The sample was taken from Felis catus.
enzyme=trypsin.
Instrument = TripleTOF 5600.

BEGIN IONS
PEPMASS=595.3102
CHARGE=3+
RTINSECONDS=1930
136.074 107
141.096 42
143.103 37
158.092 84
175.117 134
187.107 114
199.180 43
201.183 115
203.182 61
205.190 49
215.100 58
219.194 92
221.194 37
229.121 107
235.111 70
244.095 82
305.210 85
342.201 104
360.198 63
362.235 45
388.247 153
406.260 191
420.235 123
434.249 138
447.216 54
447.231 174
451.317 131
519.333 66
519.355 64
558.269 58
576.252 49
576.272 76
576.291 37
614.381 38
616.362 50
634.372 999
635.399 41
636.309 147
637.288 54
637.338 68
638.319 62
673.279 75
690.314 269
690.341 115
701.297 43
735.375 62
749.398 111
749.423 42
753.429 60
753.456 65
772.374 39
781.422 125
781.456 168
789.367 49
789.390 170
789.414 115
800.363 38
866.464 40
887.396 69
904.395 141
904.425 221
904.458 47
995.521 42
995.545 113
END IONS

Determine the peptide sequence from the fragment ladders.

The precursor is at m/z 595.3102, its charge is 3+, and its neutral mass is 1782.909 Da.

From the C-terminus, the y series, with water plus one proton (19.018) as its origin:
y1 175.117: +156.099 = R
y3 360.198: +185.081 = a gap that fits A + N, or G + Q (order open)
y4 447.231: +87.033 = S
y5 576.272: +129.041 = E
y6 690.314: +114.042 = N
y7 789.390: +99.076 = V
y8 904.425: +115.035 = D
Difference between MH+ and the last y ion: 879.49 = a gap (residues unknown)

b fragments, read from the N-terminus, starting with one proton (1.007):
b1 406.260: +405.253 = T with the terminal +304.21
b2 519.355: +113.095 = L/I
b3 634.372: +115.017 = D
b 995.545: +361.173 = a gap (residues unknown)

The complement of y 904.425 lies 246.13 from b 634.372: a gap that fits F + V (order open)

These singly charged ions give only part of the sequence: [iTRAQ8plex]-TLD<246.13>DVNES<185.081>R. Mass does not tell L from I, so L stands for either.

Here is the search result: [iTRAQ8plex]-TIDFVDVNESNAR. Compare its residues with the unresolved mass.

Gap 246.13 -> FV (246.137)
Gap 185.081 -> NA (185.080)
Calculated mass 1782.905 Da; observed 1782.909 Da.

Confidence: firm
Peak identities:
y1-17	158.09
y1	175.12
internal-VD-28	187.11
internal-VD	215.10
internal-NE	244.10
cleaved tag	305.21
y3	360.20
b1	406.26
y4	447.23
b2	519.36
y5-18	558.27
y5	576.27
b3-18	616.36
b3	634.37
y6-17	673.28
y6	690.31
y7	789.39
y8-17	887.40
y8	904.43
b6	995.55